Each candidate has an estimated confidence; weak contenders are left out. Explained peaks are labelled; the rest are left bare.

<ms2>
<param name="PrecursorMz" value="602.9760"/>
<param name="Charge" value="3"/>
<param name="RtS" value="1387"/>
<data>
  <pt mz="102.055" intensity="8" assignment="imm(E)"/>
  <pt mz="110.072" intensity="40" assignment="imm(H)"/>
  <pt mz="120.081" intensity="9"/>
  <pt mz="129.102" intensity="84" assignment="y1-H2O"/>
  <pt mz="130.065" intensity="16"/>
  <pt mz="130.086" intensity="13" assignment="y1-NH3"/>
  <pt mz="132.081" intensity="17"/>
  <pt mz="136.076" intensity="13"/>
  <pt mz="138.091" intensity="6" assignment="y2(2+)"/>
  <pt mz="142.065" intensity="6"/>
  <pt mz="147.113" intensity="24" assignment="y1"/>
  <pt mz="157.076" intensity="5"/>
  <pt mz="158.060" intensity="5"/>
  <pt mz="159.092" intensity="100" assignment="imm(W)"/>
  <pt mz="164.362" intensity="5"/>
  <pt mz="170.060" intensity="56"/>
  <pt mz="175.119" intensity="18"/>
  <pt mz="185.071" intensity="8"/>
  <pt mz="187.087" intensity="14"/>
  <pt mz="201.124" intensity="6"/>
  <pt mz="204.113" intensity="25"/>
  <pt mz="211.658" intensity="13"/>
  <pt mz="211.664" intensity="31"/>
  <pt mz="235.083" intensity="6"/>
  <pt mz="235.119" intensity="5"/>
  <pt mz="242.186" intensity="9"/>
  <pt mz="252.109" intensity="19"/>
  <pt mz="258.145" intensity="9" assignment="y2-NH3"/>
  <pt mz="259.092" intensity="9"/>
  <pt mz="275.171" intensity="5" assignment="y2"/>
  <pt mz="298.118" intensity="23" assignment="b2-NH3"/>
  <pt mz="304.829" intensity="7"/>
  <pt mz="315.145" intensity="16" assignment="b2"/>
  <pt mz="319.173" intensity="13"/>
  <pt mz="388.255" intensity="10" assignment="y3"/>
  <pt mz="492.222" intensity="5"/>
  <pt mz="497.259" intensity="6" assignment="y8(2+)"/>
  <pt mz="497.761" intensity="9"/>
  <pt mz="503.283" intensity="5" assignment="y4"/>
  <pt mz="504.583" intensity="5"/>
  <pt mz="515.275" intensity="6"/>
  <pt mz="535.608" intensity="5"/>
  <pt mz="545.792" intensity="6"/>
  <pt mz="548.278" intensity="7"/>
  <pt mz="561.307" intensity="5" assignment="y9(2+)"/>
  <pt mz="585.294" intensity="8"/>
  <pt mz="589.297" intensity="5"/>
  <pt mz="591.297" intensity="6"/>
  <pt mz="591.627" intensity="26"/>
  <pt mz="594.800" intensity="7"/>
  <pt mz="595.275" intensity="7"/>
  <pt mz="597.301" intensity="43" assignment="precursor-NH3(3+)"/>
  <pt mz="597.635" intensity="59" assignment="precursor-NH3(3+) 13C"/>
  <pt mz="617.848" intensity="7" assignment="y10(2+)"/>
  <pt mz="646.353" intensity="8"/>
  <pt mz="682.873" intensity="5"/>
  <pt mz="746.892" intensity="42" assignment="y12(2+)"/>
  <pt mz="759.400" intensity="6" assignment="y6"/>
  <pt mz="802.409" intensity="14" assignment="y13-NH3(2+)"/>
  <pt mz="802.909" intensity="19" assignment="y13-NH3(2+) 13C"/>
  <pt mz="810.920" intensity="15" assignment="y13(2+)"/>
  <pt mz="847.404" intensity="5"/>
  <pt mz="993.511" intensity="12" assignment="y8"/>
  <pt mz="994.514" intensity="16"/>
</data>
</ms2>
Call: WQEEIKPHQQDLQK - 0.99
Modified residues: none | Monoisotopic mass: 1805.9060 Da | Mass error: +0.1 ppm | Intensity explained: 56% | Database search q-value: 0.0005 | Protein's organism: Bacillus subtilis

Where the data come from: Sampled organism(s): Bacillus subtilis subsp. subtilis str. 168. Experimental condition: strain: 168; material: cell debris (insoluble fraction); treatment: in-cell crosslinking with DSSO; fraction: SCX 14. enzyme=trypsin. Tandem mass spectra were obtained on Q Exactive HF.